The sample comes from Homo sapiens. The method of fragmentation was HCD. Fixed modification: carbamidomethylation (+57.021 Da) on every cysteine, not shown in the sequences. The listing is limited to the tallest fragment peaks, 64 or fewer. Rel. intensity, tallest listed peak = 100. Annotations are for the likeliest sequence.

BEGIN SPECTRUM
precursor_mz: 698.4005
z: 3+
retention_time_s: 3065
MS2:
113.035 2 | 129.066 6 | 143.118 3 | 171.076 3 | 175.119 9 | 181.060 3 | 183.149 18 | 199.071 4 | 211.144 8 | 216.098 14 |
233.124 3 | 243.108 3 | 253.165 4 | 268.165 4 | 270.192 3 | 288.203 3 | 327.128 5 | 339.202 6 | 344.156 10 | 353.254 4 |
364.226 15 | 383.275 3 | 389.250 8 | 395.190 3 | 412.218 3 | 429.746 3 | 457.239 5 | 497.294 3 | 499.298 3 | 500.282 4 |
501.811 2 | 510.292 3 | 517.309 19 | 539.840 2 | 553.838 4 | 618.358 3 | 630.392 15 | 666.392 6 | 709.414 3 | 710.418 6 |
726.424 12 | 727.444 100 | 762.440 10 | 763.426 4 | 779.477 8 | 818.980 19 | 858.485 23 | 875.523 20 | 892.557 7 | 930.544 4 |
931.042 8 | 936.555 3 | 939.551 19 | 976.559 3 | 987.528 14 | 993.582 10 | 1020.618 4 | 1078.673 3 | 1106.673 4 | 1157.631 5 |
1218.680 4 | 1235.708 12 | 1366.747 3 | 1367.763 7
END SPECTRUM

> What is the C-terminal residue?
It is arginine (R).

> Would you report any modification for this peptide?
Modifications to report: none.

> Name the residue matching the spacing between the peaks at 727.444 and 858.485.
It works out to 131.041, which fits methionine (M) (residue mass 131.040).

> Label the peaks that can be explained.
y1 = 175.119, y2 = 288.203, y3 = 389.250, y4 = 517.309, y5 = 630.392, y6 = 727.444, y6 2+ = 364.226, y7 = 858.485, y7 2+ = 429.746, y8 = 987.528, y10 = 1157.631, y12 = 1367.763, y13 2+ = 762.440, y14 2+ = 818.980, y15 2+ = 875.523, y16 2+ = 939.551, b2 = 216.098, b3 = 344.156, b4 = 457.239, b6 = 726.424, b8 = 936.555, b9 = 993.582, b9 2+ = 497.294, b10 = 1106.673, b10 2+ = 553.838, b11 = 1235.708, b11 2+ = 618.358, b12 = 1366.747, y2-H2O = 270.192, y4-H2O = 499.298, y4-NH3 = 500.282, y6-NH3 = 710.418, y16-H2O 2+ = 930.544, y16-NH3 2+ = 931.042, b2-NH3 = 199.071, b3-NH3 = 327.128, b9-NH3 = 976.559, b11-NH3 = 1218.680, a10 = 1078.673, internal PL-CO = 183.149, internal PL = 211.144, internal NQ = 243.108, internal PLG = 268.165, internal PLQ = 339.202, internal LLR = 383.275, internal PLGIE = 510.292

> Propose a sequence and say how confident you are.
TNQLLRPLGIEMPLQTLR, 99%

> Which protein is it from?
Peroxisomal sarcosine oxidase (PIPOX, Q9P0Z9), residues 206 to 223.

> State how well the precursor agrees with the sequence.
The calculated value is m/z 698.4015, and the resulting error is -1.4 ppm.